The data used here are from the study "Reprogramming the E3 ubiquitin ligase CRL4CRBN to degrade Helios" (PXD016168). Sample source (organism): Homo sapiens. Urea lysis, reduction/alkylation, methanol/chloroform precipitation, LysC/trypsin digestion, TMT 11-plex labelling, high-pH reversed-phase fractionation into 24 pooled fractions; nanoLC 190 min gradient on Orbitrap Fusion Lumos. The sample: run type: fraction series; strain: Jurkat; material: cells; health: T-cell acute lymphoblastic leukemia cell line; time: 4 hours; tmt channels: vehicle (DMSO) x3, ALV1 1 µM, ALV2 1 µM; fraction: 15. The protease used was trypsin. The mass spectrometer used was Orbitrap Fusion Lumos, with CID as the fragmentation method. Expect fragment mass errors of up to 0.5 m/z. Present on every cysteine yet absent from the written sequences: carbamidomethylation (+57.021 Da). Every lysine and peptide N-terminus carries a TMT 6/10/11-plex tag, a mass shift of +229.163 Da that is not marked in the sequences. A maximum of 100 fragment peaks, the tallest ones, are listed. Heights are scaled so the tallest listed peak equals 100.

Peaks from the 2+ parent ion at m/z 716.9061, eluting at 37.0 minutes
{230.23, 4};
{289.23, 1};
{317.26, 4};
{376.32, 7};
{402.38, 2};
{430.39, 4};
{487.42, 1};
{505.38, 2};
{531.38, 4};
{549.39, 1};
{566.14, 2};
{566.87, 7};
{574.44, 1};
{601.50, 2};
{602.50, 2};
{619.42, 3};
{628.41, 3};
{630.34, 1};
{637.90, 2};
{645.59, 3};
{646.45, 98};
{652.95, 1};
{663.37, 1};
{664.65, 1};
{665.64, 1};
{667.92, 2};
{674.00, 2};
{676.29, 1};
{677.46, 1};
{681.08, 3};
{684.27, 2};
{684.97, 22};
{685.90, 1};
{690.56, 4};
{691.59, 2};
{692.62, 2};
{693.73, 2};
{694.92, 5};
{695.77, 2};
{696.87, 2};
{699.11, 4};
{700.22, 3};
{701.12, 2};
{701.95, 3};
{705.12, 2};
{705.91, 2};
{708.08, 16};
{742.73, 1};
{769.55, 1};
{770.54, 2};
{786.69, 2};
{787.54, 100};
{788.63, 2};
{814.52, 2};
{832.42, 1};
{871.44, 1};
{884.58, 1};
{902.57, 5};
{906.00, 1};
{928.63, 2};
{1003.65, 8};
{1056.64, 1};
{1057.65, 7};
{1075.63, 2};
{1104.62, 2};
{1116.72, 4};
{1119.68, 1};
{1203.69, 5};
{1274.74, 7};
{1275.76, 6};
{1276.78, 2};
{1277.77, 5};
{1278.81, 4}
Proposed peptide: SITDPANEK, probability 0.99
Monoisotopic mass: 1431.7975 Da; Mass error: +0.1 ppm; Intensity explained: 65%; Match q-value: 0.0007; Organism: Homo sapiens; Termini: one end was not made by the enzyme; Residues the ladder does not order: none
Ions assigned: 317.26 = b1; 376.32 = y1; 430.39 = b2; 505.38 = y2; 531.38 = b3; 619.42 = y3; 628.41 = b4-18; 646.45 = b4; 690.56 = y4; 708.08 = parent-18^2; 787.54 = y5; 788.63 = y5 isotope; 902.57 = y6; 928.63 = b7; 1003.65 = y7; 1057.65 = b8; 1116.72 = y8